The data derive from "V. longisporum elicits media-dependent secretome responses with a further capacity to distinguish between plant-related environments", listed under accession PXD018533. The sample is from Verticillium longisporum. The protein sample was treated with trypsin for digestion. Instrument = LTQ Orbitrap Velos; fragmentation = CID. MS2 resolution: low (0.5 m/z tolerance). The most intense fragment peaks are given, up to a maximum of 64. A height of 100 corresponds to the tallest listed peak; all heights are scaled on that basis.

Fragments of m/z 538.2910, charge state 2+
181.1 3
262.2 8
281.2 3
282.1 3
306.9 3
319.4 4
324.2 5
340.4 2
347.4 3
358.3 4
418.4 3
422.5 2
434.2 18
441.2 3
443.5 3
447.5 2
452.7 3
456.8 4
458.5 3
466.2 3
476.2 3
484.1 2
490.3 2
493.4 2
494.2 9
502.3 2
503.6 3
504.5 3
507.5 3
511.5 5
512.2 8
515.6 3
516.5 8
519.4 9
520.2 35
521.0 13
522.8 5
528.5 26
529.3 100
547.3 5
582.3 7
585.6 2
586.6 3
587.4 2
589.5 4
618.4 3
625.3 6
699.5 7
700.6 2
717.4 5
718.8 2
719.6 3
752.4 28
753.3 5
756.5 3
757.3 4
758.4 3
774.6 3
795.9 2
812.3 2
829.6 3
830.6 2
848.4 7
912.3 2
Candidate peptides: {"QVETAISTAR": "99%"}
Formula: C44H78N14O17
Monoisotopic mass: 1074.5669 Da
Error: +0.5 ppm
Bond coverage: 4 of 9
Residues the ladder does not order: Q1-V2, E3-T4, S7-R10
Annotation:
434.2 → y4
441.2 → b4-NH3
512.2 → b5-NH3
529.3 → p-H2O++
547.3 → y5
618.4 → y6
625.3 → b6-NH3
812.3 → b8-H2O
848.4 → y8